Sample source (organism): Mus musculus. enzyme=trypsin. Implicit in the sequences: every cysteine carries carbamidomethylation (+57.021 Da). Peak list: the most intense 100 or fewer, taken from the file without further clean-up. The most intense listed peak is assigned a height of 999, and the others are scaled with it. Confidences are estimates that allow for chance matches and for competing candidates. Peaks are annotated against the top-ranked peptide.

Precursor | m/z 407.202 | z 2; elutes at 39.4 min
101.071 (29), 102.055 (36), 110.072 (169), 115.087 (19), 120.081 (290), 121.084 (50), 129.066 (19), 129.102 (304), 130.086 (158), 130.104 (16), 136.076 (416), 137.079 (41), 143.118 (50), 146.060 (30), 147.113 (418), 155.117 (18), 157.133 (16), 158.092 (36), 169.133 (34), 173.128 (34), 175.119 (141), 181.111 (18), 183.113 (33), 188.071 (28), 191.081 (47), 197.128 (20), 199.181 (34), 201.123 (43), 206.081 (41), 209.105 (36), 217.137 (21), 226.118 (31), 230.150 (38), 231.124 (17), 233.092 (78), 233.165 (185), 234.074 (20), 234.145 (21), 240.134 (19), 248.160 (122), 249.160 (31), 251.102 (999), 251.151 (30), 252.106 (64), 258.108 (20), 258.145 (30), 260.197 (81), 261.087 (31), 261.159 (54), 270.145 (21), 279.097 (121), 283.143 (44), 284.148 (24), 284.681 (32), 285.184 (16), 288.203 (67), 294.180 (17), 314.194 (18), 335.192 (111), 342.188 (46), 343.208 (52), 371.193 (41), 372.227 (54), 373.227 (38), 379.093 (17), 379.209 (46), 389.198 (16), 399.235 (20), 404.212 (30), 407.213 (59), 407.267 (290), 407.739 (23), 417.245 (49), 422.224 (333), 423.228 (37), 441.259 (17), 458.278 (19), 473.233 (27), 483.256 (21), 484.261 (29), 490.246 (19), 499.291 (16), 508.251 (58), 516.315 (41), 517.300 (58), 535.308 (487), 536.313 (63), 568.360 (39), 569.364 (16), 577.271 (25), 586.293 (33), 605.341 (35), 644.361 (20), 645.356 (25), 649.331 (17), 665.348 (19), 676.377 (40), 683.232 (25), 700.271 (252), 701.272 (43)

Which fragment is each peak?
147.113 is y1 +K; 248.160 is y2 +T; 335.192 is y3 +S; 422.224 is y4 +S; 535.308 is y5 +L; 279.097 is b2 +DY; 129.102 is y1-H2O; 130.086 is y1-NH3; 230.150 is y2-H2O; 404.212 is y4-H2O; 517.300 is y5-H2O; 261.087 is b2-H2O; 251.102 is a2; 173.128 is int LS-CO; 183.113 is int LS-H2O; 201.123 is int LS; 136.076 is imm Y; 130.104 is y1-H2O 13C; 137.079 is imm Y 13C; 252.106 is a2 13C; 423.228 is y4 13C; 536.313 is y5 13C

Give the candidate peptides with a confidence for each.
#1 DYLSSTK 99%

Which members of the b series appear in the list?
b2.

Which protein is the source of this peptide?
Reticulon-3 (Rtn3, Q9ES97), residues 403 to 409.